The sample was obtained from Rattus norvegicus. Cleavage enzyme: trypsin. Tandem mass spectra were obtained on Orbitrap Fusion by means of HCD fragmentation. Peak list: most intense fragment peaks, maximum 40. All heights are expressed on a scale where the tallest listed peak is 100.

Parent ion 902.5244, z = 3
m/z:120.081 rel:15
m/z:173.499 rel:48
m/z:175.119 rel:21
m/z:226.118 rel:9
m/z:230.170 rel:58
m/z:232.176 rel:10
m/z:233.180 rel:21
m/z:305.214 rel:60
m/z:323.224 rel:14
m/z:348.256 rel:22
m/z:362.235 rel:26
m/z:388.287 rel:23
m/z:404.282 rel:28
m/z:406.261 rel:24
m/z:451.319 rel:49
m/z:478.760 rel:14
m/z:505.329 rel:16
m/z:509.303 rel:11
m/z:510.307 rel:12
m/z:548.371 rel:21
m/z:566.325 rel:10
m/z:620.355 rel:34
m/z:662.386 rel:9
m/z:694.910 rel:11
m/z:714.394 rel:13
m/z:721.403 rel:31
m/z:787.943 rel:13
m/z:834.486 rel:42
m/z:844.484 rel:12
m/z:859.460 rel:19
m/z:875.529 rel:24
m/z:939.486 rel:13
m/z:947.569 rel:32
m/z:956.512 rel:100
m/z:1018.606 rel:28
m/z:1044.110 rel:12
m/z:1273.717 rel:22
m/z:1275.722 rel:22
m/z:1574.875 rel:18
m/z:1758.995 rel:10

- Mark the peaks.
  956.512 -> y9; 305.214 -> whole tag; 834.486 -> b5; 620.355 -> b3; 947.569 -> b6; 721.403 -> b4; 1018.606 -> b7; 875.529 -> b11²⁺; 406.261 -> b1; 175.119 -> y1; 859.460 -> y8; 1574.875 -> y12; 505.329 -> b2; 478.760 -> y9²⁺; 787.943 -> y12²⁺; 939.486 -> y9-NH3; 844.484 -> y13²⁺; 694.910 -> y10²⁺; 1758.995 -> y14; 226.118 -> int. PQ

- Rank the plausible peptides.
  [TMTpro]-TVDTLLALGEK[TMTpro]PPQSTSALR
Estimated confidence: secure, 99%

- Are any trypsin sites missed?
  No, none.

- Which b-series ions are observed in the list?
  b1, b2, b3, b4, b5, b6, b7 and b11.

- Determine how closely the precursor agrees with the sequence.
  m/z (calc) = 902.5280; error = -3.9 ppm.

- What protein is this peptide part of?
  Leucine rich repeats and calponin homology domain containing 1 (Lrch1, F7FCE7), residues 696 to 715.